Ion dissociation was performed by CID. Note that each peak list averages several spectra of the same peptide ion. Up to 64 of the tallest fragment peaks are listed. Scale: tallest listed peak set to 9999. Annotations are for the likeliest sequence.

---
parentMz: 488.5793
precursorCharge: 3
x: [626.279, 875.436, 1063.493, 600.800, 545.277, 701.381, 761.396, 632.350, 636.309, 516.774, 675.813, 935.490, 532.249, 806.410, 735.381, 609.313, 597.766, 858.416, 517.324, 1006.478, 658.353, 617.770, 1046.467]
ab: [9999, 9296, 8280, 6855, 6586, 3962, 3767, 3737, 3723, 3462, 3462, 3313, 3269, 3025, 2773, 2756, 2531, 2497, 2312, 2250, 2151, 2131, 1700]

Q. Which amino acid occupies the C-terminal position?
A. Lysine (K)

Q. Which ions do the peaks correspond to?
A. [(517.324, "y4"), (532.249, "y9++"), (597.766, "y10++"), (617.770, "y11-NH3++"), (626.279, "y11++"), (632.350, "y5"), (675.813, "y12++"), (761.396, "y6"), (858.416, "y7-NH3"), (875.436, "y7"), (1006.478, "y8"), (1046.467, "y9-NH3"), (1063.493, "y9")]

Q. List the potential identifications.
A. IVGMGMNEDELKK
Match confidence: 99%